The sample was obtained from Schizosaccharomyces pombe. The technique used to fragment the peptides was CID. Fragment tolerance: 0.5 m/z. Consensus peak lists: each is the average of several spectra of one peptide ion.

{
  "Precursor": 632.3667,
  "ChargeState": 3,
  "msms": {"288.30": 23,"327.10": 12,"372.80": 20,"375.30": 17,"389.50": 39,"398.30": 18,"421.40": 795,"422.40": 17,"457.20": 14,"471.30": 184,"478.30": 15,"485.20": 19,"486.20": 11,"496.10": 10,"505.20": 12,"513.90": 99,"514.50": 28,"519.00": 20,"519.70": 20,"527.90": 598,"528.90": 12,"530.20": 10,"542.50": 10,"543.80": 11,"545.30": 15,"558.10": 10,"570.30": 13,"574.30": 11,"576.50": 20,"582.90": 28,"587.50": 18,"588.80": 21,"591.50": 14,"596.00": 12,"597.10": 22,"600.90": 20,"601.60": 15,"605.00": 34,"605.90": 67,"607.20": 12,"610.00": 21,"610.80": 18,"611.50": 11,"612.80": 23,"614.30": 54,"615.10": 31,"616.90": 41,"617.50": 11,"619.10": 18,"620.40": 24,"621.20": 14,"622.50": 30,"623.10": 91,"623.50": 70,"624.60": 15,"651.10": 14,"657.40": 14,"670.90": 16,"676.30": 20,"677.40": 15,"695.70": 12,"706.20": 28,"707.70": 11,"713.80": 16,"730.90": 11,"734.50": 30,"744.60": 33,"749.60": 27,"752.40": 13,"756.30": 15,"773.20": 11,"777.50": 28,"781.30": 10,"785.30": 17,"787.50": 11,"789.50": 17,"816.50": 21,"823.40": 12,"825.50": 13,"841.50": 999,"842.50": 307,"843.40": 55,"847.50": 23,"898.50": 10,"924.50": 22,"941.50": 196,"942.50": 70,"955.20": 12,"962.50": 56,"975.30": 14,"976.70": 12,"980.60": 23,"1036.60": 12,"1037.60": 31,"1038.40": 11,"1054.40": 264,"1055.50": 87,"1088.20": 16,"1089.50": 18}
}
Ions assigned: 744.60 [y6], 841.50 [y7 +P], 706.20 [y12++], 749.60 [y13++ +S], 941.50 [b9], 471.30 [b9++], 1054.40 [b10 +I], 576.50 [b11++ +P], 421.40 [y7++ or b8++], 942.50 [b9 isotope], 1055.50 [b10 isotope]
Leading candidate: VINASPIM(+15.99)VIPPLVLM(+15.99)R [99%]
From protein: Sideroflexin fsf1 (fsf1, O13793) | Protein positions: 234-250